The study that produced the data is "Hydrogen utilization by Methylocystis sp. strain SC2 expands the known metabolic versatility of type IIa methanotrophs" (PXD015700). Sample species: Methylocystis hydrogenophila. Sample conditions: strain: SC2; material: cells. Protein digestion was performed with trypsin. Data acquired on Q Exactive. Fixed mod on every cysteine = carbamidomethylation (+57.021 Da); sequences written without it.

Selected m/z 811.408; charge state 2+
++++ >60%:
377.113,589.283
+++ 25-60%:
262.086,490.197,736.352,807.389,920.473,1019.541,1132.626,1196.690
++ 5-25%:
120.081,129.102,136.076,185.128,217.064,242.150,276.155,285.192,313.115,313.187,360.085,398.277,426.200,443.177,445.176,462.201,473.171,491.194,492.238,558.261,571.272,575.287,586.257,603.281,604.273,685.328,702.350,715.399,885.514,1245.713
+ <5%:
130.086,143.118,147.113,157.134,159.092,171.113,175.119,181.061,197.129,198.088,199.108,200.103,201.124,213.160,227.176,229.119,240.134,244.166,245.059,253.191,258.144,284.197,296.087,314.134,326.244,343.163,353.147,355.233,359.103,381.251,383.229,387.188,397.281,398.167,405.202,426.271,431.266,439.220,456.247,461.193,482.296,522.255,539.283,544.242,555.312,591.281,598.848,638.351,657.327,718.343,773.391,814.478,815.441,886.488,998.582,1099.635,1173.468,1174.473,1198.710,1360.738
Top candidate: M(ox)NDLLVIAFPSEEK
ID confidence: 99%
Alternatives: -
Calculated mass: 1620.8069 Da
Intensity explained: 73%
Cleavages seen: 11 of 13
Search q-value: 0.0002
Annotated peaks: 120.08 is imm. F, 129.10 is y1-H2O, 130.09 is y1-NH3, 147.11 is y1, 157.13 is int IA-CO, 185.13 is int IA, 198.09 is b2-CH4SO, 201.12 is int DL-CO, 213.16 is int LV, 227.18 is int LL, 229.12 is int DL, 245.06 is b2-NH3, 258.14 is y2-H2O, 262.09 is b2, 276.16 is y2, 284.20 is int VIA, 313.12 is b3-CH4SO, 314.13 is int PSE, 326.24 is int LLV, 343.16 is int NDL, 359.10 is b3-H2O, 360.09 is b3-NH3, 377.11 is b3, 387.19 is y3-H2O, 397.28 is int LVIA, 405.20 is y3, 426.20 is b4-CH4SO, 431.27 is int VIAF, 443.18 is int PSEE, 456.25 is int NDLL, 462.20 is a4, 473.17 is b4-NH3, 490.20 is b4, 539.28 is b5-CH4SO, 571.27 is y5-H2O, 575.29 is a5, 586.26 is b5-NH3, 589.28 is y5, 603.28 is b5, 638.35 is b6-CH4SO, 685.33 is b6-NH3, 702.35 is b6, 718.34 is y6-H2O, 736.35 is y6, 807.39 is y7, 815.44 is b7, 920.47 is y8, 1019.54 is y9, 1132.63 is y10, 1245.71 is y11, 1360.74 is y12